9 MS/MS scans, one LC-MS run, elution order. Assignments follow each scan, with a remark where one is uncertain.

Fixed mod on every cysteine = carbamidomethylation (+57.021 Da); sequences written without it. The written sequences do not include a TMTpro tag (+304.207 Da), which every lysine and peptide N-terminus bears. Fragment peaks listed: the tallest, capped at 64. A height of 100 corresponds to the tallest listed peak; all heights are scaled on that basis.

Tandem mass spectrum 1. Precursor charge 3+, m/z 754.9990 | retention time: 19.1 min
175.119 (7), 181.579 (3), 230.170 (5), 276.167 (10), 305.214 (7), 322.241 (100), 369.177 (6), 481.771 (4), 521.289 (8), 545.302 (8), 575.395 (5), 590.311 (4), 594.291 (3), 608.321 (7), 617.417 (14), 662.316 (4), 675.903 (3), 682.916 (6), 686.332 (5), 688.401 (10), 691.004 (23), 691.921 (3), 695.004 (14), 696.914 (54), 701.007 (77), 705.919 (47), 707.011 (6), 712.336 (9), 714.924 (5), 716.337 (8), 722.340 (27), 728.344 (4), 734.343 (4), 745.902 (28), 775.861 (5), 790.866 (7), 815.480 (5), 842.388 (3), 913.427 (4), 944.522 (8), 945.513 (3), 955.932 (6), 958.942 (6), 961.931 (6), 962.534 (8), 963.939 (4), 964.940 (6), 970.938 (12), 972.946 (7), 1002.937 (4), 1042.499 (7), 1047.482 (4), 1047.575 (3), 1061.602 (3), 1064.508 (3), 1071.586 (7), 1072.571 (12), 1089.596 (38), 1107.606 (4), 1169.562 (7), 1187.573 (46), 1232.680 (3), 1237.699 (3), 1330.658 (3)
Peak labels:
175.119	y1 +R
276.167	y2 +T
521.289	b2 +TD
608.321	b3 +S
842.388	b5 +M[Oxidation]S
1064.508	y10-H3PO4
662.316	y13-H3PO4(2+)
590.311	b3-H2O
722.340	parent-H3PO4(3+)
305.214	cleaved tag
Proposed sequence: TDSM[Oxidation]SSTASSTSNRSS[Phospho]TR
Conf.: 30%
Not ruled out: TDSM[Oxidation]SSTASSTSNRS[Phospho]STR - 20%; TDSM[Oxidation]SSTASSTS[Phospho]NRSSTR - 15%; TDSM[Oxidation]SSTASS[Phospho]TSNRSSTR - 10%
The peaks do not settle the modification site.

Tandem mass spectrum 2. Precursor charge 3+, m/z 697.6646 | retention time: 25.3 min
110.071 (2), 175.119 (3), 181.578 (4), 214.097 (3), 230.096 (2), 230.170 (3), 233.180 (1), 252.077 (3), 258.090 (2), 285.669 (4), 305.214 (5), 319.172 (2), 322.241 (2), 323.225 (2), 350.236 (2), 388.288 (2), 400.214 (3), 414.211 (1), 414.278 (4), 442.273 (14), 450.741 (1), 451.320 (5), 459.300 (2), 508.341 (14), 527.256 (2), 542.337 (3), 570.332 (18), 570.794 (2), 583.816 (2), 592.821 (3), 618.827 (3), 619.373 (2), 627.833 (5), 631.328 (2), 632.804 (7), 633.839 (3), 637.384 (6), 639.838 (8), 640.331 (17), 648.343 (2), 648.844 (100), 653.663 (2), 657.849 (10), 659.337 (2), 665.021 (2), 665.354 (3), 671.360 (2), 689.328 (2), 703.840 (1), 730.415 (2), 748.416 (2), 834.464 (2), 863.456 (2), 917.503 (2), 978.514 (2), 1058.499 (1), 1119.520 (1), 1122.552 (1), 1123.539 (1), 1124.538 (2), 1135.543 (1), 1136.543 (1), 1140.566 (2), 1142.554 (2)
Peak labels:
451.320	y1 +K
508.341	y2 +G
637.384	y3 +E
442.273	b1 +H
570.332	b2 +Q
285.669	b2(2+)
414.211	b4(2+) +PC
1058.499	b7 +SSG
619.373	y3-H2O
748.416	y4-NH3
834.464	y5-H3PO4
414.278	a1
542.337	a2
110.071	immonium H
305.214	cleaved tag
Proposed sequence: HQPCSSGTS[Phospho]QEGK
Conf.: 70%
Not ruled out: HQPCSSGT[Phospho]SQEGK - 20%
The peaks do not settle the modification site.

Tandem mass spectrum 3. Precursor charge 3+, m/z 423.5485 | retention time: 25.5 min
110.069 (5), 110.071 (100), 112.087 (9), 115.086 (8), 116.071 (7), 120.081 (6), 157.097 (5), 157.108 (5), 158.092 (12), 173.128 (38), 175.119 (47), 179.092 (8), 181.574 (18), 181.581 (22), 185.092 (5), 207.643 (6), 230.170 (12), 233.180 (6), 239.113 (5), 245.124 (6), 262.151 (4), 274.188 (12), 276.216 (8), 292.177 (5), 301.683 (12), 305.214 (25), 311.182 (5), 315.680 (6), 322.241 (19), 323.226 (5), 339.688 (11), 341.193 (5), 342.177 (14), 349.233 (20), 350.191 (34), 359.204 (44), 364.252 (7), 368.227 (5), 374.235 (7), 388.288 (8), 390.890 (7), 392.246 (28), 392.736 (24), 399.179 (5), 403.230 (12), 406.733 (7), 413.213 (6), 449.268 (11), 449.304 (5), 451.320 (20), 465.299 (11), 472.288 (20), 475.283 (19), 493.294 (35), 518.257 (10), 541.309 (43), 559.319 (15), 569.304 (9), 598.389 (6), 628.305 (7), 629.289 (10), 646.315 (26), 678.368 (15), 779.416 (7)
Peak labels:
175.119	y1 +R
262.151	y2 +S
359.204	y3 +P
472.288	y4 +L
392.246	b1 +S
493.294	b2 +T
315.680	b3(2+) +H
399.179	b4(2+) +S[Phospho]
157.108	y1-H2O
158.092	y1-NH3
245.124	y2-NH3
341.193	y3-H2O
342.177	y3-NH3
541.309	y5-H3PO4
678.368	y6-H3PO4
339.688	y6-H3PO4(2+)
779.416	y7-H3PO4
475.283	b2-H2O
350.191	b4-H3PO4(2+)
406.733	b5-H3PO4(2+)
364.252	a1
465.299	a2
390.890	parent-H3PO4(3+)
157.097	int(PS-CO)
185.092	int(PS)
239.113	int(TH)
110.071	immonium H
112.087	immonium R-NH3
305.214	cleaved tag
Proposed sequence: STHS[Phospho]LPSR
Conf.: 99%
Not ruled out: -
Modifications: phosphorylation on S4

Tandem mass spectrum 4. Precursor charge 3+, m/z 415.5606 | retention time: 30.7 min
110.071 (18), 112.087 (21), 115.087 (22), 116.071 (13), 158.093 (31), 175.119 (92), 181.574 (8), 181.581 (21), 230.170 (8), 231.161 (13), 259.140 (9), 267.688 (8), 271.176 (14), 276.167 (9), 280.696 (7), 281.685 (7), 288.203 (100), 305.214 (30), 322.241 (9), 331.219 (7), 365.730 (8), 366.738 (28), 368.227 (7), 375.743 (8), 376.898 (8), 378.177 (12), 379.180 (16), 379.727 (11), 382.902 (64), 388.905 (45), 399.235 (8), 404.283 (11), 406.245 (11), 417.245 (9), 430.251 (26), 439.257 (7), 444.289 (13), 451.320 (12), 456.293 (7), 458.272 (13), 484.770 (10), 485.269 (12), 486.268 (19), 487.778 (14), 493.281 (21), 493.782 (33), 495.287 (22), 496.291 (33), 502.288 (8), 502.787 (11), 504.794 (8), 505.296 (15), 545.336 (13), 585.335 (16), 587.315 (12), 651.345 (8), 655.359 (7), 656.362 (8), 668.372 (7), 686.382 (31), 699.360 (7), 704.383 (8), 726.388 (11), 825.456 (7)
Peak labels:
175.119	y1 +R
288.203	y2 +I
417.245	y3 +E
231.161	b1(2+) +R
281.685	b2(2+) +T
331.219	b3(2+) +V
158.093	y1-NH3
271.176	y2-NH3
399.235	y3-H2O
486.268	y4-H3PO4
585.335	y5-H3PO4
686.382	y6-H3PO4
545.336	b2-NH3
365.730	b4-H3PO4(2+)
430.251	b5-H3PO4(2+)
382.902	parent-H3PO4(3+)
112.087	immonium R-NH3
305.214	cleaved tag
Proposed sequence: RTVS[Phospho]EIR
Conf.: 98%
Not ruled out: -
Modifications: phosphorylation on S4

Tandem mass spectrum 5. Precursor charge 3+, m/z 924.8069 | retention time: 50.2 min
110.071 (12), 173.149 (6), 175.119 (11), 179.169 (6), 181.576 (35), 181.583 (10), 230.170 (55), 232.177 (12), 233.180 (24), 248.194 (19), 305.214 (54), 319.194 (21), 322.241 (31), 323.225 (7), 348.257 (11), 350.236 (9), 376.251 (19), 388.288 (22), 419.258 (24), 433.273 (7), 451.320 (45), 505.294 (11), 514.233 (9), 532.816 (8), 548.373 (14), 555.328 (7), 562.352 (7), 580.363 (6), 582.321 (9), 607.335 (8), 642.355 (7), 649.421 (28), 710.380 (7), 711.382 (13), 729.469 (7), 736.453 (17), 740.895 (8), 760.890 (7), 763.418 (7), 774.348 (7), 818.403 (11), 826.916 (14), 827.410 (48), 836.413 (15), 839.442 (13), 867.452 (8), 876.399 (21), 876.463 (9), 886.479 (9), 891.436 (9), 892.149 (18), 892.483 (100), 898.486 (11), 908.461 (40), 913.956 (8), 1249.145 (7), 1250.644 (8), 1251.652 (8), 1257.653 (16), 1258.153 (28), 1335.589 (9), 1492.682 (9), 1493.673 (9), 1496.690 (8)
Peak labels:
451.320	y1 +K
649.421	y3 +PT
736.453	y4 +S
376.251	b1 +A
505.294	b2 +E
642.355	b3 +H
607.335	b9(2+)
740.895	b12-H3PO4(2+)
348.257	a1
892.149	parent-H3PO4(3+)
110.071	immonium H
305.214	cleaved tag
Proposed sequence: AEHGSGLTRTPS[Phospho]SEEISPTK
Conf.: 35%
Not ruled out: AEHGSGLTRT[Phospho]PSSEEISPTK - 35%; AEHGS[Phospho]GLTRTPSSEEISPTK - 10%
The peaks do not settle the modification site.

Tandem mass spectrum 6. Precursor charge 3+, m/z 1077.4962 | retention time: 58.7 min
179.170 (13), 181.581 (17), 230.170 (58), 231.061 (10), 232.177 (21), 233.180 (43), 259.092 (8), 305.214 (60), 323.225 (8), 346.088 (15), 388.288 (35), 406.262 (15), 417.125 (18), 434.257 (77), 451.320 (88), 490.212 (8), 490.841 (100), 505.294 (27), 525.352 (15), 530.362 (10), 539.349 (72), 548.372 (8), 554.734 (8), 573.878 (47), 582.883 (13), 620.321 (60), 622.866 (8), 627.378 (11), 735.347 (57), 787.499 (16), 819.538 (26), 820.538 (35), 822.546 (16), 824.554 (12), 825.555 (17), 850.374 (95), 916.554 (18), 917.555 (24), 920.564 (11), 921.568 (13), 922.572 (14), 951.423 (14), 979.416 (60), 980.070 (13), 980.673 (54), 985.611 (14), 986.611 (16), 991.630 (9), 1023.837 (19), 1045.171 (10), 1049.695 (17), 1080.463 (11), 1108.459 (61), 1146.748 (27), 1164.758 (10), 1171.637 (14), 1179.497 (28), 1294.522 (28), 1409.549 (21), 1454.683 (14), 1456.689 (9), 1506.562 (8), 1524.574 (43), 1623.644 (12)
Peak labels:
451.320	y1 +K
980.673	y3 +PK
490.841	y3(2+)
622.866	y5(2+) +PS[Phospho]
434.257	b1 +E
505.294	b2 +A
620.321	b3 +D
735.347	b4 +D
850.374	b5 +D
979.416	b6 +E
1108.459	b7 +E
1179.497	b8 +A
1294.522	b9 +D
1409.549	b10 +D
1524.574	b11 +D
1623.644	b12 +V
1049.695	y4-H3PO4
525.352	y4-H3PO4(2+)
1146.748	y5-H3PO4
573.878	y5-H3PO4(2+)
1506.562	b11-H2O
406.262	a1
951.423	a6
1080.463	a7
231.061	int(DD)
259.092	int(EE)
346.088	int(DDD)
417.125	int(ADDD)
530.362	int(PK)
305.214	cleaved tag
Proposed sequence: EADDDEEADDDVSEM[Oxidation]PS[Phospho]PKK
Conf.: 99%
Not ruled out: -
Modifications: oxidation on M15 and phosphorylation on S17

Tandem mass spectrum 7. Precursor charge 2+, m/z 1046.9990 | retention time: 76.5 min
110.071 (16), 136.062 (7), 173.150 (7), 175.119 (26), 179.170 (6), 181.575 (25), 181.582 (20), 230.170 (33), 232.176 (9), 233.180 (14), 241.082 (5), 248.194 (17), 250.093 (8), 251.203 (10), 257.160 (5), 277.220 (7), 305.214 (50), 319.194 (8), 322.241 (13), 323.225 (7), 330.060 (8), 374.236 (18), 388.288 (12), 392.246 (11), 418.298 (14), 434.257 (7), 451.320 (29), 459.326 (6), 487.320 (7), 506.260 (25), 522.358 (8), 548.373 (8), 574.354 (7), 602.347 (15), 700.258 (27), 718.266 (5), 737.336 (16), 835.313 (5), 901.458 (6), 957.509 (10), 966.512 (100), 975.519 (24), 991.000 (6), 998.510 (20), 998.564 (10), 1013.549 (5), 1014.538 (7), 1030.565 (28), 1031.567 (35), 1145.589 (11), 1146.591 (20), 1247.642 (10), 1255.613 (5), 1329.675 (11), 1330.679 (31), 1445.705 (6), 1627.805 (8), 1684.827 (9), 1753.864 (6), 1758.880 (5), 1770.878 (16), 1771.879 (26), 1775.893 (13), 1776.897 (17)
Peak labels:
175.119	y1 +R
1030.565	y9
1145.589	y10 +D
257.160	y2-NH3
1013.549	y9-NH3
1329.675	y12-CH4SO
487.320	b2-H3PO4
602.347	b3-H3PO4
305.214	cleaved tag
1031.567	y9 13C
Proposed sequence: S[Phospho]LDM[Oxidation]TDNTNSQLVVR
Conf.: 90%
Not ruled out: -
Modifications: phosphorylation on S1 and oxidation on M4

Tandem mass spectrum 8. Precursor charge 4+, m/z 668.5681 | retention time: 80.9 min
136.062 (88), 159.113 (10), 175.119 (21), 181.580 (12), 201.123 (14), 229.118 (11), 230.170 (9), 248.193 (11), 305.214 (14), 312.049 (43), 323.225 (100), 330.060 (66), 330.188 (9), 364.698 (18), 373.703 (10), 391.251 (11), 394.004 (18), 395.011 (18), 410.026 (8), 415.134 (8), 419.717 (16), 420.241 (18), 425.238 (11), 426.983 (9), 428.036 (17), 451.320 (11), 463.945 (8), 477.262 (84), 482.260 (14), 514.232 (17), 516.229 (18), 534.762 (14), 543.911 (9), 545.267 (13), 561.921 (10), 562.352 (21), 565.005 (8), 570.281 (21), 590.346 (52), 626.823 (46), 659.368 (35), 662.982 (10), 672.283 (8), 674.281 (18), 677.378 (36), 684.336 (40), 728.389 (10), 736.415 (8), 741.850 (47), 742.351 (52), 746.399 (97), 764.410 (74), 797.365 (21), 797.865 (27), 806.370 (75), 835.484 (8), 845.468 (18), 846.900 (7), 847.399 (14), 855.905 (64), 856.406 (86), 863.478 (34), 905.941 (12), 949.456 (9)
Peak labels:
175.119	y1 +R
420.241	b1 +D
477.262	b2 +G
590.346	b3 +L
677.378	b4 +S
764.410	b5 +S
863.478	b6 +V
545.267	y5-H3PO4
419.717	y7-H3PO4(2+)
534.762	y9-H3PO4(2+)
570.281	y10-H3PO4(2+)
626.823	y11-H3PO4(2+)
684.336	y12-H3PO4(2+)
741.850	y13-H3PO4(2+)
806.370	y14-H3PO4(2+)
855.905	y15-H3PO4(2+)
659.368	b4-H2O
746.399	b5-H2O
845.468	b6-H2O
562.352	a3
736.415	a5
835.484	a6
201.123	int(LS)
229.118	int(VE)
305.214	cleaved tag
742.351	y13-H3PO4(2+) 13C
856.406	y15-H3PO4(2+) 13C
Proposed sequence: DGLSSVVEDDLATEHRAS[Phospho]TER
Conf.: 65%
Not ruled out: DGLSSVVEDDLATEHRAST[Phospho]ER - 30%
The peaks do not settle the modification site.

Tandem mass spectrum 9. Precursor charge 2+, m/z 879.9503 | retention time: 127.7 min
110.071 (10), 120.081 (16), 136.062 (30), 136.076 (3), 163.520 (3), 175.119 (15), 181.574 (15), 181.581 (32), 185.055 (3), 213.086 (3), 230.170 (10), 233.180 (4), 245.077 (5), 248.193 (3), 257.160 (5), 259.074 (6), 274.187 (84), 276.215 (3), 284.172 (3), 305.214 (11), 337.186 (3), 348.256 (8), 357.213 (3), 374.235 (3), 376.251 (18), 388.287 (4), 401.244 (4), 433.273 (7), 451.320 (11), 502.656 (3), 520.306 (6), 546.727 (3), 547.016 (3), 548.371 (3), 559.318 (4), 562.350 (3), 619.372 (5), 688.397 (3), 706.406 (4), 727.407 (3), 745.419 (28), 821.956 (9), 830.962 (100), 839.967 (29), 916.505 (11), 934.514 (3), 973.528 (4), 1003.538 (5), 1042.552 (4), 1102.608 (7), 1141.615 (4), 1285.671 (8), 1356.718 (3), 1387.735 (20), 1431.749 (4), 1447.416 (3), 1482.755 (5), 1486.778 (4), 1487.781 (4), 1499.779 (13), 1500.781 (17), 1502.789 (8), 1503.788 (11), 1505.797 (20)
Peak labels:
175.119	y1 +R
274.187	y2 +V
559.318	y5 +LGD
745.419	y7 +SV
973.528	y9 +LD
376.251	b1 +A
433.273	b2 +G
520.306	b3 +S
619.372	b4 +V
257.160	y2-NH3
727.407	y7-H2O
1042.552	y10-H3PO4
1141.615	y11-H3PO4
1285.671	y13-H3PO4
688.397	b5-H3PO4
916.505	b7-H3PO4
1003.538	b8-H3PO4
1102.608	b9-H3PO4
1387.735	b12-H3PO4
348.256	a1
830.962	parent-H3PO4(2+)
357.213	int(SVLG)
305.214	cleaved tag
Proposed sequence: AGSVS[Phospho]LDSVLGDVR
Conf.: 95%
Not ruled out: -
Modifications: phosphorylation on S5

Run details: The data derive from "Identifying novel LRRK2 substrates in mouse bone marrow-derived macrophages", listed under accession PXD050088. Sample source (organism): Mus musculus. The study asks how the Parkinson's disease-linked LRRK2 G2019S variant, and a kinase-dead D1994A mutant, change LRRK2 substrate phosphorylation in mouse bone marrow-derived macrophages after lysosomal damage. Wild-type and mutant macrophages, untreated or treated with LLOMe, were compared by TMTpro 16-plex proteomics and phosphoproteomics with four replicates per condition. The sample: material: bone marrow-derived macrophages. Protease: trypsin. Data were collected with HCD fragmentation on Orbitrap Eclipse.